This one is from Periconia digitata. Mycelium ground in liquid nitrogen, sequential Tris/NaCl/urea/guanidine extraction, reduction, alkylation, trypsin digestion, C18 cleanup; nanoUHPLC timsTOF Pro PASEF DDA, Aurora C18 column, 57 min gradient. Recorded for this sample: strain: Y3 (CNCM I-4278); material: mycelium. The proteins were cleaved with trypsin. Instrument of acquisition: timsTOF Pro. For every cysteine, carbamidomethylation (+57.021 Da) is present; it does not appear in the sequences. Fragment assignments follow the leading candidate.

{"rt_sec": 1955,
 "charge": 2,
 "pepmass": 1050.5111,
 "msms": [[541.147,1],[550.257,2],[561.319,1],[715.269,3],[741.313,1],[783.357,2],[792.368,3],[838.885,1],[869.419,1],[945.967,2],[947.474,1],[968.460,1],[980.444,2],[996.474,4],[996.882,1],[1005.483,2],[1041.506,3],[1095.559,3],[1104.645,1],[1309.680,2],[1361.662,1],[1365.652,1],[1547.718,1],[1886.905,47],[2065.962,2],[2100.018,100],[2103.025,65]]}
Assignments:
- y(8), 792.368
- y(15)++, 838.885
- b(8), 996.474
- y(10), 1005.483
- prec-H2O++, 1041.506
- b(9), 1095.559
- y(13), 1361.662
- y(14), 1547.718
- y(17), 1886.905
- prec, 2100.018
Best candidate: NVPIEWEQVNVSGVETGDK (90%)
Modified residues: none | Calculated monoisotopic mass: 2099.0171 Da | Precursor error: -4.5 ppm | Bonds covered: 7 of 18 | Protein match: Isocitrate dehydrogenase [NAD] subunit 1, mitochondrial (PDIGIT_LOCUS15233, A0A9W4UTF7) | Position in protein: 74-92 | Measured neutral mass: 2099.008 Da | Order not fixed by the main ion series: N1-V2, P3-I4, E7-Q8, N10-V11, S12-K19